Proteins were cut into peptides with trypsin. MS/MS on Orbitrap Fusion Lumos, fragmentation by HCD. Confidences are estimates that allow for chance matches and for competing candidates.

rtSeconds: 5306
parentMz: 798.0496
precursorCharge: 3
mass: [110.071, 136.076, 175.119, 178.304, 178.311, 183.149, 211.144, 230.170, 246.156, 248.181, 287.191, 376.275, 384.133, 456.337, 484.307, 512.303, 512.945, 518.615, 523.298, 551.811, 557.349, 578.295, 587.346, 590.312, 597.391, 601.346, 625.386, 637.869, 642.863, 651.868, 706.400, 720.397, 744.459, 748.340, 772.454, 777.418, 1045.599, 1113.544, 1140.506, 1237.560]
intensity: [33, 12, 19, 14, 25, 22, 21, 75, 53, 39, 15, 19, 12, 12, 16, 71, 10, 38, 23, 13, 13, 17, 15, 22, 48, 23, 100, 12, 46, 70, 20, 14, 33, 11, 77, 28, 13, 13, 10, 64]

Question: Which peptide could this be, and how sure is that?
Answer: (+229.16)-GPQLFHMDPSGTFVQC(+57.02)DAR (confidence 99%)

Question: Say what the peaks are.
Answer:
110.071 → immonium H
175.119 → y1
230.170 → whole tag
246.156 → y2
287.191 → b1
384.133 → internal-HMD
484.307 → a3
512.303 → b3
578.295 → b8^2
597.391 → a4
625.386 → b4
744.459 → a5
748.340 → y6
772.454 → b5
1140.506 → y10
1237.560 → y11

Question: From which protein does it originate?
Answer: Proteasome subunit alpha type-5 (Psma5, Q9Z2U1), residues 150 to 168.